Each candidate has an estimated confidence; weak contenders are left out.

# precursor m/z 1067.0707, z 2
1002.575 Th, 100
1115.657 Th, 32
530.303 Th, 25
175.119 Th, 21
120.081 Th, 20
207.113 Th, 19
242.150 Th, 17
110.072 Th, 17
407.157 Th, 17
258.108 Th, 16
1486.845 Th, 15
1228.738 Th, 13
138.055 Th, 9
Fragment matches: 120.081: Imm-F | 175.119: y1 | 207.113: a2 | 242.150: int. LQ | 258.108: int. QE | 407.157: b4 | 530.303: y5 | 1002.575: y9 | 1115.657: y10 | 1228.738: y11
Plausible peptides:
- SFGDLQEQLLPYLVGVAQR - 90%
Modifications: none; Calculated mass: 2132.1266 Da; Precursor mass error: +0.1 ppm; Bond coverage: 6 of 18; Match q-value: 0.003

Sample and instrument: The sample was sourced from Rattus norvegicus. The enzyme used for digestion was trypsin.